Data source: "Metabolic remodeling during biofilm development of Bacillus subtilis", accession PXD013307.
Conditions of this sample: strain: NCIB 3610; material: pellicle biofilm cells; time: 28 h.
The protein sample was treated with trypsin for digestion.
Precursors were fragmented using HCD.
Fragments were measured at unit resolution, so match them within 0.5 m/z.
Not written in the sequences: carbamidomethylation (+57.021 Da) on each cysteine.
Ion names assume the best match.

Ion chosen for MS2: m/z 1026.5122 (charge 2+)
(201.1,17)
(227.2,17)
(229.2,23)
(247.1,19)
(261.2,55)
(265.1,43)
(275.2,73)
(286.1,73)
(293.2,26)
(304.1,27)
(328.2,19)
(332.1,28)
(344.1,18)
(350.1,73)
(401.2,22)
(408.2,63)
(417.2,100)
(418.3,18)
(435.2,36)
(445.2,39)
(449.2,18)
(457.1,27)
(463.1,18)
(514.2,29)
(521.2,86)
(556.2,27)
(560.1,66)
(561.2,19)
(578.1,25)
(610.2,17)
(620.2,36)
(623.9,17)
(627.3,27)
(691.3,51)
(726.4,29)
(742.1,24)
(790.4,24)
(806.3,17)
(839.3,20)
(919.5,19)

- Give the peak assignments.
  261.2 is y3 +GGK; 408.2 is y4 +F; 521.2 is y5 +L; 620.2 is y6 +V; 790.4 is y8 +VA; 919.5 is y9 +E; 623.9 is y12++ +PET; 293.2 is b2 +EY; 350.1 is b3 +G; 463.1 is b4 +I; 578.1 is b5 +D; 806.3 is b7 +LD; 275.2 is b2-H2O; 332.1 is b3-H2O; 445.2 is b4-H2O; 560.1 is b5-H2O; 265.1 is a2; 691.3 is y7 or b6; 561.2 is b5-H2O isotope

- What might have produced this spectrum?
  EYGIDLDPETEVAVLFGGK - 99%

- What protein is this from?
  L-glutamine--4-(methylsulfanyl)-2-oxobutanoate aminotransferase (mtnE, O31665), residues 86 to 104.